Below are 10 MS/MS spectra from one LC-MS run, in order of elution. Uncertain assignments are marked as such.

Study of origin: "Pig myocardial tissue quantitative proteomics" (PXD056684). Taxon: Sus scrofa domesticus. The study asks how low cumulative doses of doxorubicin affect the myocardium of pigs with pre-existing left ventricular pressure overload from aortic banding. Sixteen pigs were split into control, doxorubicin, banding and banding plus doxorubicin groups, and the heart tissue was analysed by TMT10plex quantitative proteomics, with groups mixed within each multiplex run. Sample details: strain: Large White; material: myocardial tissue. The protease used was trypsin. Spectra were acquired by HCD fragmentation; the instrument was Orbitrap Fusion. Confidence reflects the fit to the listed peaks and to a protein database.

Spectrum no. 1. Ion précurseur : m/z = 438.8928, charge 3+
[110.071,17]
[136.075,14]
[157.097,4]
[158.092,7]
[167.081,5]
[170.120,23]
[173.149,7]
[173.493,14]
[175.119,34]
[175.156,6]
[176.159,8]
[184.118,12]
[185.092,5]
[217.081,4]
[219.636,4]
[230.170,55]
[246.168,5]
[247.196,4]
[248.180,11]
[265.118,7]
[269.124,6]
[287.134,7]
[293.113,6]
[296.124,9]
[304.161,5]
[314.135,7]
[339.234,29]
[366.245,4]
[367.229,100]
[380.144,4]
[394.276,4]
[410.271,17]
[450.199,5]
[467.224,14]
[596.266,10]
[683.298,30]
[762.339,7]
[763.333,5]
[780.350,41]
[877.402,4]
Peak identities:
y1: 175.119
y2: 304.161
y3: 467.224
y4: 596.266
y5: 683.298
y6: 780.350
y7: 877.402
b1: 367.229
b1^2: 184.118
b2^2: 219.636
y1-NH3: 158.092
y2-NH3: 287.134
y3-NH3: 450.199
y6-H2O: 762.339
a1: 339.234
a2: 410.271
int PS-CO: 157.097
int PS-H2O: 167.081
int PS: 185.092
int SE: 217.081
int EY-CO: 265.118
int EY: 293.113
int PSE-H2O: 296.124
int PSE: 314.135
int SEY: 380.144
immonium H: 110.071
immonium Y: 136.075
tag ion: 230.170
Peptide call: (tmt)-HAPPSEYER
Chance of being right: 99%
Explained intensity: 83%

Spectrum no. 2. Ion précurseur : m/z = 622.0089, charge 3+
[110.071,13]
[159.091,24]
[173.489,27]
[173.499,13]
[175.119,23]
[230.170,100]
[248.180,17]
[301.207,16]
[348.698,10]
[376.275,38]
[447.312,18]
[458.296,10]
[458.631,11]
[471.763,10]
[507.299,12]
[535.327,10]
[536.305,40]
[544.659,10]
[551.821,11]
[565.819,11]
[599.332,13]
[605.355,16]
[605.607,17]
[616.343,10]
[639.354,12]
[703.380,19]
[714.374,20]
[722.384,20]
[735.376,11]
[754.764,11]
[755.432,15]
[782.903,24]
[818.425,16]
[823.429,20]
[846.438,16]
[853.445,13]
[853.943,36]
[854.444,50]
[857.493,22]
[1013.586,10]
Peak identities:
y1: 376.275
y2: 536.305
y3: 722.384
y4: 823.429
b7^2: 471.763
b3-NH3: 599.332
b4-NH3^2: 348.698
immonium W: 159.091
tag ion: 230.170
Peptide call: (tmt)-TERPAASVTWC(cam)K(tmt)
Chance of being right: 90%
Explained intensity: 35%

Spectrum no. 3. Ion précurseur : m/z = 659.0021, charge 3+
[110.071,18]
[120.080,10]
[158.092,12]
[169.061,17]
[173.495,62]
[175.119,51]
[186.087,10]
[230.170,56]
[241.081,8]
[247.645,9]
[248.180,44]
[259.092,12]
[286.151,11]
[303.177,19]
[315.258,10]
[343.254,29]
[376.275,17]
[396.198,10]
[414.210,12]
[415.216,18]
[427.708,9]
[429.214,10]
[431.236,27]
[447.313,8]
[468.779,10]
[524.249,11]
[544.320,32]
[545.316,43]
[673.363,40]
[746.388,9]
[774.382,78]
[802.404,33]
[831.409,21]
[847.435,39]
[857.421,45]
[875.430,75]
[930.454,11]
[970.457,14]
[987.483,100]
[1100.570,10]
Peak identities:
y1: 175.119
y2: 303.177
y3: 431.236
y4: 544.320
y5: 673.363
y6: 802.404
y7: 930.454
y8: 987.483
y9: 1100.570
b1: 343.254
b3: 545.316
b5: 774.382
b6: 875.430
y1-NH3: 158.092
y2-NH3: 286.151
y3-NH3: 414.210
y8-NH3: 970.457
b6-H2O: 857.421
a1: 315.258
a5: 746.388
a6: 847.435
int GQ: 186.087
int EE-H2O: 241.081
int EE: 259.092
tag ion: 230.170
Peptide call: (tmt)-LSDDNTIGQEEIQQR
Chance of being right: 99%
Explained intensity: 74%

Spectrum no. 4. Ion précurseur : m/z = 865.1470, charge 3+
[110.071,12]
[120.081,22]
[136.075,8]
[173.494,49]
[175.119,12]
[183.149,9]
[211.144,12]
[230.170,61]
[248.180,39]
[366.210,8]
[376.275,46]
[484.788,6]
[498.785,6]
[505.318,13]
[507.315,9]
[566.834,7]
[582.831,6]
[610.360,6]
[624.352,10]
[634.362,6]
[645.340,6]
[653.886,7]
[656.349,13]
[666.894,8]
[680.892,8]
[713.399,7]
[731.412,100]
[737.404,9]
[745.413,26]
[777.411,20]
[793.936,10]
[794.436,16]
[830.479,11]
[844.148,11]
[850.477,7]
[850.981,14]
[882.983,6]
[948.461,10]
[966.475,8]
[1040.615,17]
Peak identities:
y1: 376.275
y2: 505.318
y3: 634.362
y4: 731.412
y4^2: 366.210
y5: 830.479
y7: 1040.615
b7^2: 498.785
b9^2: 582.831
b10^2: 656.349
b12^2: 777.411
y4-H2O: 713.399
tag ion: 230.170
Peptide call: (tmt)-LAARPEEAPM(ox)IEPLVPEEK(tmt)
Chance of being right: 99%
Explained intensity: 48%

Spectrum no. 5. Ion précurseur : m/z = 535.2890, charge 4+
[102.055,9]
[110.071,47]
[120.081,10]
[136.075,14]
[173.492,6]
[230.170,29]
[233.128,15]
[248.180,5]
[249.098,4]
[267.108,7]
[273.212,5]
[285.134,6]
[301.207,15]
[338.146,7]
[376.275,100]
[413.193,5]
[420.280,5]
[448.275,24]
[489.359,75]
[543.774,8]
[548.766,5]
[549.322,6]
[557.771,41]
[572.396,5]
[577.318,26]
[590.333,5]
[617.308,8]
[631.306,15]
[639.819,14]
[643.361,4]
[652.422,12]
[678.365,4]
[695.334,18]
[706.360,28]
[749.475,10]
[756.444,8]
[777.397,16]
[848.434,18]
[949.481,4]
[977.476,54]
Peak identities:
y1: 376.275
y2: 489.359
y3: 652.422
y4: 749.475
b1: 301.207
b2: 448.275
b3: 577.318
b4: 706.360
b5: 777.397
b6: 848.434
b7: 977.476
b8^2: 557.771
b9^2: 631.306
b10^2: 695.334
b8-H2O^2: 548.766
a1: 273.212
a2: 420.280
a3: 549.322
a4: 678.365
a7: 949.481
int EH-H2O: 249.098
int EH: 267.108
int HF: 285.134
int AEH: 338.146
int HFQ: 413.193
immonium E: 102.055
immonium H: 110.071
immonium F: 120.081
immonium Y: 136.075
tag ion: 230.170
Peptide call: (tmt)-AFEEAAEHFQPYIK(tmt)
Chance of being right: 99%
Explained intensity: 89%

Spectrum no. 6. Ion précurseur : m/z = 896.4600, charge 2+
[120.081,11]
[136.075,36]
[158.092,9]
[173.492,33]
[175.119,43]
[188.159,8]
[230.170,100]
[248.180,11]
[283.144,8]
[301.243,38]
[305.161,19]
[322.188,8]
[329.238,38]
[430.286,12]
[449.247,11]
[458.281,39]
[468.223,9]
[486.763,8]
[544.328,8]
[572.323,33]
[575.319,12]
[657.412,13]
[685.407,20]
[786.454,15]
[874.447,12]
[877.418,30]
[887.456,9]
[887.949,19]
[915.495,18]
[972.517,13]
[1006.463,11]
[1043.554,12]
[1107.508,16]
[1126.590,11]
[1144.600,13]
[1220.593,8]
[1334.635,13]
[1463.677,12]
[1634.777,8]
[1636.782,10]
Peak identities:
y1: 175.119
y2: 322.188
y7: 877.418
y8: 1006.463
y9: 1107.508
y10: 1220.593
y11: 1334.635
y12: 1463.677
b1: 329.238
b2: 458.281
b3: 572.323
b4: 685.407
b5: 786.454
b6: 915.495
b7: 972.517
b8: 1043.554
b9: 1144.600
y1-NH3: 158.092
y2-NH3: 305.161
y3-NH3: 468.223
b9-H2O: 1126.590
a1: 301.243
a2: 430.286
a3: 544.328
a4: 657.412
precursor-H2O^2: 887.456
precursor-NH3^2: 887.949
immonium F: 120.081
immonium Y: 136.075
tag ion: 230.170
Peptide call: (tmt)-VENLTEGATYYFR
Chance of being right: 99%
Explained intensity: 84%

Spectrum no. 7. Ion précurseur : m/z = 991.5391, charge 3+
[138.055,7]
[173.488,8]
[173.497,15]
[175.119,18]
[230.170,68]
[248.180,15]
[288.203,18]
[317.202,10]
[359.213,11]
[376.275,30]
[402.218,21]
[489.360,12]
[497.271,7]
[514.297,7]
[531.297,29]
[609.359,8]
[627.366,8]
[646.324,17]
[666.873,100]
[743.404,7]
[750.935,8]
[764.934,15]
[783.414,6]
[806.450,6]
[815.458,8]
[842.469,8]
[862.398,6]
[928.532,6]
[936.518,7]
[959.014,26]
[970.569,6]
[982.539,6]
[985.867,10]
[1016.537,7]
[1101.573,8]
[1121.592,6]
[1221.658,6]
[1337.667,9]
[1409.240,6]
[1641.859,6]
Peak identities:
y1: 175.119
y2: 288.203
y4: 514.297
y7: 743.404
y8: 842.469
y10: 1101.573
y18^2: 1121.592
y20^2: 1221.658
b1: 317.202
b3: 531.297
b7^2: 609.359
b8^2: 666.873
b10^2: 764.934
b11^2: 815.458
b13^2: 936.518
b14^2: 1016.537
y4-NH3: 497.271
b11-H2O^2: 806.450
precursor-NH3^3: 985.867
tag ion: 230.170
Peptide call: (tmt)-SVDVTEK(tmt)DPVTLEC(cam)VVAGTPELR
Chance of being right: 99%
Explained intensity: 60%

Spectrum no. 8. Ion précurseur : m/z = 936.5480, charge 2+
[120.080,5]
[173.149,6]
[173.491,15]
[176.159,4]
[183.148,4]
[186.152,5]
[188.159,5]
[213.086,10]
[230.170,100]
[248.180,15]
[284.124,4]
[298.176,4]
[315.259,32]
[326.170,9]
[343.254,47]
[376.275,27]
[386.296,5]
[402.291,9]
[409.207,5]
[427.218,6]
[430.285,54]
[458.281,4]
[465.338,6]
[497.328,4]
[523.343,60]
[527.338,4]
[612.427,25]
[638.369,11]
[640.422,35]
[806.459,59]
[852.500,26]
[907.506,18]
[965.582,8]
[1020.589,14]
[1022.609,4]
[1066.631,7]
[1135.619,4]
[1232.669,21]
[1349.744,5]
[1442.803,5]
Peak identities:
y1: 376.275
y2: 523.343
y3: 638.369
y5: 806.459
y6: 907.506
y7: 1020.589
y8: 1135.619
y9: 1232.669
y11: 1442.803
b1: 343.254
b2: 430.285
b3: 527.338
b4: 640.422
b6: 852.500
b7: 965.582
b8: 1066.631
b11: 1349.744
a1: 315.259
a2: 402.291
a4: 612.427
int PD: 213.086
int PAD: 284.124
int SPL: 298.176
int LPD: 326.170
int PDIT: 427.218
immonium F: 120.080
tag ion: 230.170
Peptide call: (tmt)-ISPLPDITPADFK(tmt)
Chance of being right: 99%
Explained intensity: 88%

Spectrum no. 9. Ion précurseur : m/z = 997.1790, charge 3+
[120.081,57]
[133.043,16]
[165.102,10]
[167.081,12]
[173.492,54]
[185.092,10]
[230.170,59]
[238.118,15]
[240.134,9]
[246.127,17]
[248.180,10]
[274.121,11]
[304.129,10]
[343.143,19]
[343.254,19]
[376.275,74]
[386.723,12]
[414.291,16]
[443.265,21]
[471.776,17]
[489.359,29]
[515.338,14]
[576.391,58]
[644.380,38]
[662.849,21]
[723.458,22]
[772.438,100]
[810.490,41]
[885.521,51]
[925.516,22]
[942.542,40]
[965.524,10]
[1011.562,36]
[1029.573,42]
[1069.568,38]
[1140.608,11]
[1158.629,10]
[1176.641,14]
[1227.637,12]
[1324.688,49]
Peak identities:
y1: 376.275
y2: 489.359
y3: 576.391
y4: 723.458
y5: 810.490
y6: 925.516
y8: 1069.568
y9: 1140.608
y10: 1227.637
y11: 1324.688
y11^2: 662.849
b1: 343.254
b2: 414.291
b3: 515.338
b4: 644.380
b5: 772.438
b6: 885.521
b7: 942.542
b8: 1029.573
b9: 1176.641
b8-H2O: 1011.562
b9-H2O: 1158.629
int PS-H2O: 167.081
int PS: 185.092
int C(cam)L-CO: 246.127
int C(cam)L: 274.121
immonium F: 120.081
immonium C(cam): 133.043
tag ion: 230.170
Peptide call: (tmt)-LATEQLGSFC(cam)LSEPSAGSDSFSLK(tmt)
Chance of being right: 99%
Explained intensity: 83%

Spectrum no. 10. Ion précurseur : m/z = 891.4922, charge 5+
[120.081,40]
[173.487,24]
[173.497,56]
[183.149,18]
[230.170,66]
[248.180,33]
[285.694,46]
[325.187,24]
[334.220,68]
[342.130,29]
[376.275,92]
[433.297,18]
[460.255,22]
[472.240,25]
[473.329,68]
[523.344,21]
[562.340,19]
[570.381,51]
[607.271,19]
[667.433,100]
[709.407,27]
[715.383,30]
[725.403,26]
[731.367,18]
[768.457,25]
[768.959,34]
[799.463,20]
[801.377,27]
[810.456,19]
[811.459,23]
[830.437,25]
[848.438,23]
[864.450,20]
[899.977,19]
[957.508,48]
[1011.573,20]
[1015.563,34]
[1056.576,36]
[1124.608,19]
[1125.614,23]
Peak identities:
y1: 376.275
y2: 473.329
y3: 570.381
y3^2: 285.694
y4: 667.433
y4^2: 334.220
int PED: 342.130
int PPPPA: 460.255
int PPAPED: 607.271
immonium F: 120.081
tag ion: 230.170
Peptide call: (ac)-ADTQTQVAPK(tmt)PTIPVATAEDLPFPPPPAPEDLPLPPPK(tmt)
Chance of being right: 60%
Other candidates: none of these (prob. 40%)